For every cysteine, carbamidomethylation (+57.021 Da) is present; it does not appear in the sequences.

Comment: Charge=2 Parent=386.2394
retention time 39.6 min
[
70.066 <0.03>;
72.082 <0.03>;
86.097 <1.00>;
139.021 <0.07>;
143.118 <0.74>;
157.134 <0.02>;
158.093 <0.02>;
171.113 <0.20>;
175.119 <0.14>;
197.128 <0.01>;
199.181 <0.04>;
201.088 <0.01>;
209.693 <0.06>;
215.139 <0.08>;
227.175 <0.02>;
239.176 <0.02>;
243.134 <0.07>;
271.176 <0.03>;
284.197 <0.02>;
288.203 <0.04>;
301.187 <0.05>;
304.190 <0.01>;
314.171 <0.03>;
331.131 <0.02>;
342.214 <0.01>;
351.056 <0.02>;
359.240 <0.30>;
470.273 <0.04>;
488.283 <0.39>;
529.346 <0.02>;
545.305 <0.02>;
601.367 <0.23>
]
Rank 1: GLLEAIR
Confidence: 99%
Runners-up: none close
Mods: none
Elemental formula: C34H62N10O10
Precursor mass error: -1.0 ppm
Share of listed intensity explained: 92%
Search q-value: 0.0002
Source protein: Anthranilate synthase component 1 (trpE, P20170)
Position in protein: 499-505
Precursor neutral mass: 770.464 Da
Assignments: [(86.097, "L/I immonium"), (143.118, "a(2)"), (158.093, "y(1)-NH3"), (171.113, "b(2)"), (175.119, "y(1)"), (199.181, "internal LL-CO"), (201.088, "internal EA"), (215.139, "internal LE-CO"), (227.175, "internal LL"), (243.134, "internal LE"), (271.176, "y(2)-NH3"), (284.197, "b(3)"), (288.203, "y(2)"), (301.187, "y(5)++"), (314.171, "internal LEA"), (342.214, "y(3)-NH3"), (359.240, "y(3)"), (470.273, "y(4)-H2O"), (488.283, "y(4)"), (601.367, "y(5)")]

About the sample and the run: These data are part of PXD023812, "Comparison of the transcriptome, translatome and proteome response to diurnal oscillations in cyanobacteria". The sample was taken from Synechocystis sp. PCC 6803 substr. GT-I. Conditions of this sample: strain: PCC 6803 substrain GT-I; material: cells; medium: BG-11; setting: turbidostat photobioreactor, artificial day-night light regime, 7% CO2. Peptides were produced with trypsin as the protease. Mass spectrometer Q Exactive HF, fragmentation HCD.